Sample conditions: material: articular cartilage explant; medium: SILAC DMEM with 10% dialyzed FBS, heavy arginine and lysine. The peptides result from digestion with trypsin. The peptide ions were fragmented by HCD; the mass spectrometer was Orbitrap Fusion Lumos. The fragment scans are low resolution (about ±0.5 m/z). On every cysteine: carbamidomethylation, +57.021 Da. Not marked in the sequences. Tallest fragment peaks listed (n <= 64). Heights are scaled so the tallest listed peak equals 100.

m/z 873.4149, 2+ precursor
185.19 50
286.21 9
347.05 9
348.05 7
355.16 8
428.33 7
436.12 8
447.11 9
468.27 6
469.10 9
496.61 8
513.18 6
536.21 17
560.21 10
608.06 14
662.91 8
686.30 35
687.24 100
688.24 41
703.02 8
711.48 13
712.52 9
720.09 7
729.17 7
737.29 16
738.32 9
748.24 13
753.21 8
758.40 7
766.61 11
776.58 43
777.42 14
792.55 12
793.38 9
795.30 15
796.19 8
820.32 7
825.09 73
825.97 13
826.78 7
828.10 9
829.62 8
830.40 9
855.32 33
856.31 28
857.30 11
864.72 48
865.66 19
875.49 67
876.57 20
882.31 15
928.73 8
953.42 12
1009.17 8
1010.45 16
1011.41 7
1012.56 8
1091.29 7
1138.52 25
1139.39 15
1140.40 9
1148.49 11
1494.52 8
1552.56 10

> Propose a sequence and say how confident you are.
PPGPSGDQGASGPAGPSGPR 99%

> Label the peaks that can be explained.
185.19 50 ?
286.21 9 ?
347.05 9 ?
348.05 7 ?
355.16 8 ?
428.33 7 ?
436.12 8 b(5)+
447.11 9 ?
468.27 6 y(11)-H2O++
469.10 9 ?
496.61 8 ?
513.18 6 y(5)+
536.21 17 ?
560.21 10 ?
608.06 14 b(7)+
662.91 8 ?
686.30 35 ?
687.24 100 ?
688.24 41 ?
703.02 8 ?
711.48 13 ?
712.52 9 ?
720.09 7 ?
729.17 7 ?
737.29 16 ?
738.32 9 ?
748.24 13 ?
753.21 8 ?
758.40 7 ?
766.61 11 ?
776.58 43 y(18)++
777.42 14 ?
792.55 12 ?
793.38 9 ?
795.30 15 y(9)+
796.19 8 y(9)+ isotope
820.32 7 ?
825.09 73 y(19)++
825.97 13 ?
826.78 7 ?
828.10 9 ?
829.62 8 ?
830.40 9 ?
855.32 33 ?
856.31 28 ?
857.30 11 ?
864.72 48 parent-H2O++
865.66 19 ?
875.49 67 ?
876.57 20 ?
882.31 15 y(10)+
928.73 8 ?
953.42 12 y(11)+
1009.17 8 ?
1010.45 16 y(12)+
1011.41 7 y(12)+ isotope
1012.56 8 ?
1091.29 7 ?
1138.52 25 y(13)+
1139.39 15 y(13)+ isotope
1140.40 9 ?
1148.49 11 a(14)+
1494.52 8 y(17)+
1552.56 10 ?

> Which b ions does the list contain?
b5 and b7.